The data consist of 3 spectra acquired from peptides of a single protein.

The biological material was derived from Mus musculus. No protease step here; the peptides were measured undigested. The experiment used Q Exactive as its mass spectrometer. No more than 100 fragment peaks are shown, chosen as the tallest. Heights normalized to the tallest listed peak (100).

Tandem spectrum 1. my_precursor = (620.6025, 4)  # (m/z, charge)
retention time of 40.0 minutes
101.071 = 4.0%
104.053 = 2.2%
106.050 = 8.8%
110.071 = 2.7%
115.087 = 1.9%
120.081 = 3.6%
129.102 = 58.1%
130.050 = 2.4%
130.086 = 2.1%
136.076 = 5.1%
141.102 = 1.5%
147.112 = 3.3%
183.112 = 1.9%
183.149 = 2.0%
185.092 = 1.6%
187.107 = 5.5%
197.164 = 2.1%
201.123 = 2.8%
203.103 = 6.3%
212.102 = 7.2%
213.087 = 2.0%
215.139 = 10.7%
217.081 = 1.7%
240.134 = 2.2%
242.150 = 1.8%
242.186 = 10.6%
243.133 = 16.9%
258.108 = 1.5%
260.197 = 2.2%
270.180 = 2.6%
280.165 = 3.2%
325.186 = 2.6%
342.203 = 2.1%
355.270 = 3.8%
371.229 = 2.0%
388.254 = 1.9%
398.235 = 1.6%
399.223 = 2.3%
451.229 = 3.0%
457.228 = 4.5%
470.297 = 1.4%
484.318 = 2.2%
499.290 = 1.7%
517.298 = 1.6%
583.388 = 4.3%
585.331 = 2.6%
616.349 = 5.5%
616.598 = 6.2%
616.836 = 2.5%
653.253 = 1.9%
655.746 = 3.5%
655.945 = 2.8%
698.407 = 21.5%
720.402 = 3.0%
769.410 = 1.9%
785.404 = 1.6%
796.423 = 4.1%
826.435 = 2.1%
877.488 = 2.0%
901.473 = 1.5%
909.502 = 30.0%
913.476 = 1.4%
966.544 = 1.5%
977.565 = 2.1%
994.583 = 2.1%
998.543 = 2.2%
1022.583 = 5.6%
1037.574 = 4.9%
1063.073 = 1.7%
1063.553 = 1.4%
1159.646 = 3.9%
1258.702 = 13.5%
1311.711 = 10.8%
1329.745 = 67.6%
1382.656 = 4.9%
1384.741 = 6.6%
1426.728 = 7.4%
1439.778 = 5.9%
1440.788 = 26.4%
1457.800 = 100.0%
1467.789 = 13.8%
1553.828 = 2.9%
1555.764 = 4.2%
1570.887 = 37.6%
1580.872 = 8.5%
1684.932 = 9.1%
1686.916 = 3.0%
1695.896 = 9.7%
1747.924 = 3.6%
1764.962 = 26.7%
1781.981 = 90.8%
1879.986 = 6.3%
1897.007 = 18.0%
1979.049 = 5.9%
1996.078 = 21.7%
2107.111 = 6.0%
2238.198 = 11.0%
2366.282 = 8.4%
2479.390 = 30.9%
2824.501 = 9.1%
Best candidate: LKLEVDPNIQAVRTQEKEQIK
How sure: 99%
Interpreted peaks:
1457.800,y12+
1781.981,y15+
1329.745,y11+
129.102,y1-H2O+
1570.887,y13+
2479.390,p+
909.502,b8+
1764.962,y15-NH3+
1440.788,y12-NH3+
1996.078,y17+
698.407,b6+
1897.007,y16+
243.133,internal LE
1258.702,y10+
2238.198,y19+
215.139,internal LE-CO
242.186,b2+
1684.932,y14+
2366.282,y20+
212.102,internal PN
1879.986,y16-NH3+
616.598,p-NH3++++ isotope
2107.111,y18-H2O+
1979.049,y17-NH3+
1022.583,b9+
616.349,p-NH3++++
1037.574,b18-H2O++
457.228,internal LEVD
101.071,immonium Q
1159.646,y9+
355.270,b3+
147.112,y1+
720.402,y12-H2O++
325.186,internal PNI
998.543,y17++
260.197,y2+
130.086,y1-NH3+
342.203,internal LEV
371.229,y3-NH3+
213.087,internal DP
388.254,y3+
242.150,internal IQ
1063.073,y18++
499.290,y4-H2O+
185.092,internal DP-CO
517.298,y4+
398.235,b7++
258.108,internal QE
470.297,internal KLEV

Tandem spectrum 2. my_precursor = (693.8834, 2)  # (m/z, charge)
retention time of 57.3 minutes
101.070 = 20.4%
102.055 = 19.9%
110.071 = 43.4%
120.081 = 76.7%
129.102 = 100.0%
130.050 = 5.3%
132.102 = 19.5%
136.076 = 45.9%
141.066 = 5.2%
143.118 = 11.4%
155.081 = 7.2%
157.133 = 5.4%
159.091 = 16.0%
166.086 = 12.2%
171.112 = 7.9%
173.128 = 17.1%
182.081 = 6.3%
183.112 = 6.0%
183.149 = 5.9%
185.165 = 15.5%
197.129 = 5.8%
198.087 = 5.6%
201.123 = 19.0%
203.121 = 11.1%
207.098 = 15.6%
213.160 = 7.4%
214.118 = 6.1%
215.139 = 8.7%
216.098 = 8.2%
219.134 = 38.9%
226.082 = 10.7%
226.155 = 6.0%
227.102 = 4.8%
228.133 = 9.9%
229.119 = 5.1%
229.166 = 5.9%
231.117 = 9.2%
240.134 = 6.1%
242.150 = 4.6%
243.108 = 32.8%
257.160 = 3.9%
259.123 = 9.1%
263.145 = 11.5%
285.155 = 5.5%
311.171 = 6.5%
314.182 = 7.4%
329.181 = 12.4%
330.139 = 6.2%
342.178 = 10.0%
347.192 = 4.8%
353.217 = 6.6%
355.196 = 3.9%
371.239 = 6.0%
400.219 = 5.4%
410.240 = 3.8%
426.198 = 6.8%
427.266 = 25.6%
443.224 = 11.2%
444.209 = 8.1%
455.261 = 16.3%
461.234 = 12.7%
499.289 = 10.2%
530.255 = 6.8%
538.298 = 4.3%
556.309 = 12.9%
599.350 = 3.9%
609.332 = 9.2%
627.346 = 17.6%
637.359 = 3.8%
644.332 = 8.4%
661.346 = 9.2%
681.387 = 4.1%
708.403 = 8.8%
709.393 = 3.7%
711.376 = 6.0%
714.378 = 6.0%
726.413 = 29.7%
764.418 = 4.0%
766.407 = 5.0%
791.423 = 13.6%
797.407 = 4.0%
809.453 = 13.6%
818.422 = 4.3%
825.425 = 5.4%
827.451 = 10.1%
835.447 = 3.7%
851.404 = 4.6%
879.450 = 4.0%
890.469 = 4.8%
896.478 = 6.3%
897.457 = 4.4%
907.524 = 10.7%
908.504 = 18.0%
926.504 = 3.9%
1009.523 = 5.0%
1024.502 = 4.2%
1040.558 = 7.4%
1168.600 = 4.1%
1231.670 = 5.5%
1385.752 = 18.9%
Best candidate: AGVGGITAVTVNQSL
How sure: 99%
Interpreted peaks:
219.134,y2+
726.413,b9+
427.266,a6+
101.070,a2+
132.102,y1+
201.123,y2-H2O+
627.346,b8+
455.261,b6+
809.453,b10-H2O+
556.309,b7+
461.234,y4+
329.181,y3-H2O+
443.224,y4-H2O+
827.451,b10+
342.178,b5+
228.133,b3+
609.332,b8-H2O+
661.346,y6+
708.403,b9-H2O+
644.332,y6-NH3+
444.209,y4-NH3+
314.182,a5+
330.139,internal NQS
214.118,internal GVG
285.155,b4+
347.192,y3+
538.298,b7-H2O+
257.160,a4+
599.350,a8+

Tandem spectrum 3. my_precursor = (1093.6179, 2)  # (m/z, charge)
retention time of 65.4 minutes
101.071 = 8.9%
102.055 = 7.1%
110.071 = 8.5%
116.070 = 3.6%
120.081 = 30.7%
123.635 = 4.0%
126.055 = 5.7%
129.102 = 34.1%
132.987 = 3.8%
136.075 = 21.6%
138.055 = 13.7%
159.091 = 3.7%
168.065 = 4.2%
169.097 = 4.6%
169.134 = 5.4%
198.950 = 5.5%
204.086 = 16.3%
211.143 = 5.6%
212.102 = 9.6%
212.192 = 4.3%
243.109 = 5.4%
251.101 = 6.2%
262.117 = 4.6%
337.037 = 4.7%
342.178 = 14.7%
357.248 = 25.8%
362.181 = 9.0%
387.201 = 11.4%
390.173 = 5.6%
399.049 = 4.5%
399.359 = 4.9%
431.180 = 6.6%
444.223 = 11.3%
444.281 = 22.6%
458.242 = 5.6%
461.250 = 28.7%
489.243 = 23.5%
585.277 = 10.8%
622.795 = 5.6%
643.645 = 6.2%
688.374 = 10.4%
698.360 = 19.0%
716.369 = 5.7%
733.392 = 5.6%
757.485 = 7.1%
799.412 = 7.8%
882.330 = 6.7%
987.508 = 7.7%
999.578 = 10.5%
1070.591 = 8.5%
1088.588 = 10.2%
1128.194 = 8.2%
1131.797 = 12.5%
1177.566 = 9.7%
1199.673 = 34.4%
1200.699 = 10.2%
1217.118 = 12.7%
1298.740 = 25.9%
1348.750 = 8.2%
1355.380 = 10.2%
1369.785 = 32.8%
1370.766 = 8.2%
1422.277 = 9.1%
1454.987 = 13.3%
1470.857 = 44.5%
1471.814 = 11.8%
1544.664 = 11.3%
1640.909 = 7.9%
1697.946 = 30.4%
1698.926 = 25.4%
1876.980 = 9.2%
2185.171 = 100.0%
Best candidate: FGGAGVGGITAVTVNQSLLSPLK
How sure: 99%
Interpreted peaks:
1470.857,y14+
1199.673,y11+
129.102,y1-H2O+
1369.785,y13+
120.081,immonium F
1697.946,y17+
461.250,a6+
1298.740,y12+
357.248,y3+
489.243,b6+
444.281,y4+
698.360,b9-H2O+
342.178,internal VNQ
585.277,b8-H2O+
999.578,y9+
688.374,a9+
1088.588,b13+
362.181,a5+
101.071,immonium Q
799.412,b10-H2O+
987.508,b12+
757.485,y7+
716.369,b9+
390.173,b5+
243.109,internal GGAG
262.117,b3+

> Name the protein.
Keratin, type II cytoskeletal 8 (Krt8, P11679).

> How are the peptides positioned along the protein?
FGGAGVGGITAVTVNQSLLSPLK (61-83), AGVGGITAVTVNQSL (64-78), LKLEVDPNIQAVRTQEKEQIK (82-102).

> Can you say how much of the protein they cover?
The sequence coverage is 42 of 490 residues, equal to 9%.